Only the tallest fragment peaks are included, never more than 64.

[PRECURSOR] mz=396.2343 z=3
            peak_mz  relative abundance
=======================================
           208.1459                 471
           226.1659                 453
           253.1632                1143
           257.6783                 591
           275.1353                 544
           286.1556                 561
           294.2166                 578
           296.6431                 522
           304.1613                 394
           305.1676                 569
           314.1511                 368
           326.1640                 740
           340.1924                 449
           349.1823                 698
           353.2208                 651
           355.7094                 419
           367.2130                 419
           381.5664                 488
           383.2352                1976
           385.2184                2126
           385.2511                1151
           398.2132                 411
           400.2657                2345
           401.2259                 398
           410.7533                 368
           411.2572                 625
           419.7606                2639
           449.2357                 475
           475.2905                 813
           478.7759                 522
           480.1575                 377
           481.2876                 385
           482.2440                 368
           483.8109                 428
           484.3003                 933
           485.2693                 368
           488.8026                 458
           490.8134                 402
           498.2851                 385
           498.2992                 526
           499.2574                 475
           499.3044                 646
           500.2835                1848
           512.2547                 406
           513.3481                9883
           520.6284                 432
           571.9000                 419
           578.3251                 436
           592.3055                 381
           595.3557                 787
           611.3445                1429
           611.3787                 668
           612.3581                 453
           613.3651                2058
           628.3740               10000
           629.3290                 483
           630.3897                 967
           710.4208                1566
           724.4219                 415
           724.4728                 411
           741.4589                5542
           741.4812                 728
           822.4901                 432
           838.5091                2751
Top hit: [+57.0215]-YKPLDLRPK, 85% or another sequence or form, 15%
Mods: carbamidomethylation on the N-terminus
Matched intensity: 59%
Bonds covered: 6 of 8
Protein's organism: Homo sapiens
Neutral mass: 1185.681 Da
Interpreted peaks: 400.2657 is y3, 513.3481 is y4, 628.3740 is y5, 741.4589 is y6, 838.5091 is y7, 419.7606 is y7 2+, 483.8109 is y8 2+, 349.1823 is b2, 383.2352 is y3-NH3, 611.3445 is y5-NH3, 724.4219 is y6-NH3, 410.7533 is y7-H2O 2+, 475.2905 is y8-NH3 2+, 385.2184 is b6-H2O 2+, 498.2992 is int. LDLR, 595.3557 is int. PLDLR

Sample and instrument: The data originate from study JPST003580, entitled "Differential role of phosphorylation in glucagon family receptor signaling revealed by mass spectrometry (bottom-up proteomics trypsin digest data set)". The sample material stems from Homo sapiens. Sample details: strain: FreeStyle 293-F; material: cells; treatment: vehicle (DMSO); time: 10 min. Proteins were proteolysed with trypsin.